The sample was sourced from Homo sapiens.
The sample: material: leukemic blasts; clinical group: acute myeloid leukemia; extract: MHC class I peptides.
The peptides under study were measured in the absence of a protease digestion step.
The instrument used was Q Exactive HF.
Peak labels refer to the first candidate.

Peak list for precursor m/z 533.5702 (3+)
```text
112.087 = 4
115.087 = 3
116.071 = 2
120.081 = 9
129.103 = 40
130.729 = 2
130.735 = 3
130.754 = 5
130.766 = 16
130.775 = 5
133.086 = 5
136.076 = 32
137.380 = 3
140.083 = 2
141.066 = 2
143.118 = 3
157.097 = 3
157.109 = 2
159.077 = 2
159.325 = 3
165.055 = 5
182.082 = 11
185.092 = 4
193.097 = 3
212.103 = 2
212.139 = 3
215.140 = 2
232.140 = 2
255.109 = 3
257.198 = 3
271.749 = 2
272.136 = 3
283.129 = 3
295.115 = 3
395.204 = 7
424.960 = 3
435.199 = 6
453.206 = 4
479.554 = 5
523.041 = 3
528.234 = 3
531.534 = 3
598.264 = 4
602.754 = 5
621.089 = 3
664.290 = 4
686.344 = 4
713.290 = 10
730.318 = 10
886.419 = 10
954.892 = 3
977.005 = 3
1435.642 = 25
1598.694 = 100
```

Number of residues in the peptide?
12 residues long.

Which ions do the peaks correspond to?
precursor+ 1598.694, immonium Y 136.076, y1+ 182.082, y6+ 730.318, y7+ 886.419, b5+ 713.290, y3+ 395.204, b3+ 435.199, b9++ 602.754, y10++ 664.290, immonium R-NH3 112.087, b4+ 598.264, b2+ 272.136, b2-NH3+ 255.109

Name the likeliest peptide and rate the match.
RDYYDRGYDRGY
Est. probability: 99%
Competing matches: none close

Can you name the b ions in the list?
b2, b3, b4, b5 and b9.

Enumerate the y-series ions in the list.
y1, y3, y6, y7 and y10.

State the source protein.
Transformer-2 protein homolog beta (TRA2B, P62995), residues 219 to 230.

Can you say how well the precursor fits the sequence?
Against the calculated m/z of 533.5709, the error is -1.4 ppm.